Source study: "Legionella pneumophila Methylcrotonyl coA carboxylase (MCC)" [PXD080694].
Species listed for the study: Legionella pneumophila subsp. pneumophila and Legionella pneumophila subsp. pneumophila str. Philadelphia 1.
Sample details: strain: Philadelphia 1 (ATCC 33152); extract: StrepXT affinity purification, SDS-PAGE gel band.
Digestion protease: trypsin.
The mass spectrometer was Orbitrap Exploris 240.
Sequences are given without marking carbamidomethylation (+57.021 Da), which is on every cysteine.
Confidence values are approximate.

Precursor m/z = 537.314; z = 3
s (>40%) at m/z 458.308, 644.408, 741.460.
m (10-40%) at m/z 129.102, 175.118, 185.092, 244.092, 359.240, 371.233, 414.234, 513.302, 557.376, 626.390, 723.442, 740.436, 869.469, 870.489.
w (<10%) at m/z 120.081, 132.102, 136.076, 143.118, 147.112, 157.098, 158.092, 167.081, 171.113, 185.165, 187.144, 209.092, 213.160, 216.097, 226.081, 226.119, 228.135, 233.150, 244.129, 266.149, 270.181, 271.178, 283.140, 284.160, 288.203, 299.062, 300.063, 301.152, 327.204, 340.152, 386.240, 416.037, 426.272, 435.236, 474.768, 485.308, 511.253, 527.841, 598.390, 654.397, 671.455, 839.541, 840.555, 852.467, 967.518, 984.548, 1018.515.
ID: DKGIVLNEPSVVALR (0.99)
Theoretical neutral mass: 1608.9199 Da
Intensity explained: 81%
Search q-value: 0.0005
Fragment annotation: 741.460 (y7); 644.408 (y6); 458.308 (y4); 371.233 (y7^2); 557.376 (y5); 513.302 (b5); 359.240 (y3); 175.118 (y1); 626.390 (b6); 414.234 (b4); 740.436 (b7); 185.092 (int PS); 723.442 (y7-H2O); 244.092 (int NE); 869.469 (b8); 228.135 (int LN); 226.081 (int NE-H2O); 270.181 (int GIV); 485.308 (a5); 327.204 (int VLN); 216.097 (int NE-CO); 386.240 (a4); 157.098 (int PS-CO); 288.203 (y2); 143.118 (int GI-CO); 167.081 (int PS-H2O); 598.390 (a6); 171.113 (int GI); 244.129 (b2); 185.165 (int IV-CO); 266.149 (int PSV-H2O); 984.548 (y9); 226.119 (b2-H2O); 301.152 (b3); 967.518 (y9-NH3); 435.236 (b8^2); 284.160 (int PSV); 271.178 (y2-NH3); 213.160 (int IV); 283.140 (b3-H2O); 158.092 (y1-NH3)